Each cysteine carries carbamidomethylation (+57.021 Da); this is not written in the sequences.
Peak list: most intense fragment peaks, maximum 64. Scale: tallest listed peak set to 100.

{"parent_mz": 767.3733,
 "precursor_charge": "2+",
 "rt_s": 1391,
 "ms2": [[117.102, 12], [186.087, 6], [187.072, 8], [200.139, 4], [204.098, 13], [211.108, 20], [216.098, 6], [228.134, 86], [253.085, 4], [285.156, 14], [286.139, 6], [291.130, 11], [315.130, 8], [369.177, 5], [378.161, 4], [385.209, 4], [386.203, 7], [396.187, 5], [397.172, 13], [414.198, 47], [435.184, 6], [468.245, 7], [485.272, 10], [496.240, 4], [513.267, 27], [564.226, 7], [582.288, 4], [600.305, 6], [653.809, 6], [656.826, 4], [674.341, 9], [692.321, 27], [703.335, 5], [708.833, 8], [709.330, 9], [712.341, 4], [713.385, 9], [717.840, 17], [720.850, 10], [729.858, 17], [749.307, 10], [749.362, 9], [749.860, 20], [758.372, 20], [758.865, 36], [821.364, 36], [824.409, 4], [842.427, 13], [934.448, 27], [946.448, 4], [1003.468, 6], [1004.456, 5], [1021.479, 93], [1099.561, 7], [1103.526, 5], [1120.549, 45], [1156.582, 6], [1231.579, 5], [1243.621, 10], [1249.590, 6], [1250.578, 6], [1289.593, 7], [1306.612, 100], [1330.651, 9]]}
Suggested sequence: VQGEVSLEKEGSSQG (99%)
Precursor error: +0.1 ppm; Intensity explained: 90%; Cleavages seen: 14 of 14; Order taken from the database: none
Peak identities: 204.098 = y2; 291.130 = y3; 378.161 = y4; 435.184 = y5; 564.226 = y6; 692.321 = y7; 821.364 = y8; 934.448 = y9; 1021.479 = y10; 1120.549 = y11; 1249.590 = y12; 1306.612 = y13; 653.809 = y13 2+; 717.840 = y14 2+; 228.134 = b2; 285.156 = b3; 414.198 = b4; 513.267 = b5; 600.305 = b6; 713.385 = b7; 842.427 = b8; 1099.561 = b10; 1156.582 = b11; 1243.621 = b12; 1330.651 = b13; 729.858 = b14 2+; 186.087 = y2-H2O; 187.072 = y2-NH3; 1003.468 = y10-H2O; 1004.456 = y10-NH3; 1103.526 = y11-NH3; 1231.579 = y12-H2O; 1289.593 = y13-NH3; 708.833 = y14-H2O 2+; 709.330 = y14-NH3 2+; 211.108 = b2-NH3; 396.187 = b4-H2O; 397.172 = b4-NH3; 496.240 = b5-NH3; 582.288 = b6-H2O; 824.409 = b8-H2O; 656.826 = b13-H2O 2+; 720.850 = b14-H2O 2+; 200.139 = a2; 386.203 = a4; 485.272 = a5; 758.372 = prec-H2O 2+; 758.865 = prec-NH3 2+; 216.098 = SQ internal; 286.139 = GEV internal; 315.130 = QGE internal

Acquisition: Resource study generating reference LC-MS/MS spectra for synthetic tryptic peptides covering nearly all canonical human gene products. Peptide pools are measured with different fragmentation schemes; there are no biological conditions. Sample conditions: run type: standard. Method used for fragmentation: HCD. Sample: chemically synthesised peptides.